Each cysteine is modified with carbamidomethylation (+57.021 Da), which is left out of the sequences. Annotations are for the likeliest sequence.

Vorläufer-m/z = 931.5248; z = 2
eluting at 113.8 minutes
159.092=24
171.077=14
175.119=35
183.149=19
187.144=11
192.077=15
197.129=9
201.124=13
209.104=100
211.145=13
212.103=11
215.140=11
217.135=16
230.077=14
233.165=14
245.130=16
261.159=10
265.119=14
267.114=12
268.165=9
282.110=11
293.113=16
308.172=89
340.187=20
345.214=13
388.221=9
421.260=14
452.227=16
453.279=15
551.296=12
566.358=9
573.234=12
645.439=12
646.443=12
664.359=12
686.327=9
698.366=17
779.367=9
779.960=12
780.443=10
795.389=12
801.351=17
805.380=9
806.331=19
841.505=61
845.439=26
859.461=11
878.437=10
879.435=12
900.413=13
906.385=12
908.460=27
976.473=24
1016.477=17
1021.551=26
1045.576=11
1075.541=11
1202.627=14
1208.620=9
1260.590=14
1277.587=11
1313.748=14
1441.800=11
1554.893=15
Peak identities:
mz,ion
209.104,b2
308.172,b3
841.505,y7
908.460,b8
1021.551,b9
340.187,internal-PIE
1554.893,y13
421.260,b4
1313.748,y11
551.296,b10-NH3++
795.389,b7
1441.800,y12
566.358,internal-PIELL
Call: AHVIQDMLIPIELLEK
Assignment confidence: strong, 90%
Modified residues: none
Molecular formula: C85H144N20O24S
Calculated monoisotopic mass: 1861.0383 Da
Share of listed intensity explained: 37%
Bonds covered: 7 of 15
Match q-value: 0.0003
Source protein: Delta(24)-sterol reductase (101738979, A0A8R2AHW6)
Protein's organism: Bombyx mori

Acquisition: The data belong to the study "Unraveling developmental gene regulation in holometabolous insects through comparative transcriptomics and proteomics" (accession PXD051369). Species sampled: Bombyx mori. The sample: material: whole animal; time: egg, freshly laid (white); stage: egg. The proteins had been digested by trypsin. Instrument: Orbitrap Exploris 480, HCD.